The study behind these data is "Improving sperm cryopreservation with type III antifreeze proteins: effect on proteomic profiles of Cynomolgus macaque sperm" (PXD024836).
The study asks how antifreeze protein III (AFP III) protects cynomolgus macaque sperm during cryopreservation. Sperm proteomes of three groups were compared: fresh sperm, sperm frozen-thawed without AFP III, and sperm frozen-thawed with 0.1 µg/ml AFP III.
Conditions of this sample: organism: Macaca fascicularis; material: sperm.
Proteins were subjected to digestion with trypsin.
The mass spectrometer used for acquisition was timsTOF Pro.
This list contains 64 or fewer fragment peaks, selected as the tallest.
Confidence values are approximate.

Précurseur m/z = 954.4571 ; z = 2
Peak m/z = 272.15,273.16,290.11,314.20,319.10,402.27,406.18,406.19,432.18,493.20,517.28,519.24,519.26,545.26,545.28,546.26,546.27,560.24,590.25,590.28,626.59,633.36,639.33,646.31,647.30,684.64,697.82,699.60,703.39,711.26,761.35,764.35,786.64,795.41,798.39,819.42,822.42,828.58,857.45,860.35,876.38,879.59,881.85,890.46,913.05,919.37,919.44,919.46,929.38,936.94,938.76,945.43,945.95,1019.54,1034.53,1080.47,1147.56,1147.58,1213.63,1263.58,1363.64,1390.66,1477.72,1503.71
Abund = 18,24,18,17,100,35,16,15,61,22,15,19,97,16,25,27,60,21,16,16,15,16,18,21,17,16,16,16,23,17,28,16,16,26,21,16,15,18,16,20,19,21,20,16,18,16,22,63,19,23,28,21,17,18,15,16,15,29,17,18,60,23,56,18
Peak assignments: 519.26 y4 | 919.46 y8 | 1363.64 y12 | 1147.58 y10 | 761.35 b7 | 795.41 y14^2 | 545.28 b5 | 703.39 y6 | 876.38 b8 | 945.95 precursor-17^2 | 517.28 a5 | 822.42 y15-17^2 | 406.19 y3
Rank 1: C[+57.0215]SALITDDLTDAIIC[+57.0215]AR [confident]
Mods: carbamidomethylation on C1 and carbamidomethylation on C15; Mass error: -6.9 ppm; Explained intensity: 27%; Bonds covered: 8 of 16; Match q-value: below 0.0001; Stretches of unproven order: C1-A3, T6-D7, T10-D11, A12-I13, C15-R17